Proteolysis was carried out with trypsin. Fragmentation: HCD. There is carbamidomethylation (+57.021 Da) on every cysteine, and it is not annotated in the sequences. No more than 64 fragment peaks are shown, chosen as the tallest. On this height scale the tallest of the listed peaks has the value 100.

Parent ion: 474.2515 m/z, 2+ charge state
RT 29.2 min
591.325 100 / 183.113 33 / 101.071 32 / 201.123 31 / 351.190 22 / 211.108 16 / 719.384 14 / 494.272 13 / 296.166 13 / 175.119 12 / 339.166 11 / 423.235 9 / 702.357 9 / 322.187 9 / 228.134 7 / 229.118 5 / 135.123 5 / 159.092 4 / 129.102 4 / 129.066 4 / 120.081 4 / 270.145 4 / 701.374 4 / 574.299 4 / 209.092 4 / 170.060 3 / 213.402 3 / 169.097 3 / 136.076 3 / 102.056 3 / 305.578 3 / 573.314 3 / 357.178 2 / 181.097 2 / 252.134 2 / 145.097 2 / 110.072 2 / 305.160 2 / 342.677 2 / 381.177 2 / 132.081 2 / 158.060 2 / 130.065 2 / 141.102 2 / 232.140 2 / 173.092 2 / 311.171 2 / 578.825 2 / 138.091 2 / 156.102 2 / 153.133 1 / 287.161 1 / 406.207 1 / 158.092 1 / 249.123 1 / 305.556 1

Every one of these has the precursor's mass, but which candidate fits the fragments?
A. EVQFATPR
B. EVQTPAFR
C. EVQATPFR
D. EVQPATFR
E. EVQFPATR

EVQPATFR, candidate D.

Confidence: 99%
Assigned peaks:
  101.071 immonium Q
  102.056 a1
  120.081 immonium F
  141.102 PA-CO internal
  145.097 AT-CO internal
  158.092 y1-NH3
  169.097 PA internal
  173.092 AT internal
  175.119 y1
  201.123 a2
  211.108 b2-H2O
  228.134 VQ internal
  229.118 b2
  249.123 TF internal
  252.134 PAT-H2O internal
  270.145 PAT internal
  287.161 y5-H2O 2+
  296.166 y5 2+
  305.160 y2-NH3
  322.187 y2
  339.166 b3-H2O
  351.190 y6-H2O 2+
  357.178 b3
  406.207 y3-NH3
  423.235 y3
  494.272 y4
  573.314 y5-H2O
  574.299 y5-NH3
  591.325 y5
  701.374 y6-H2O
  702.357 y6-NH3
  719.384 y6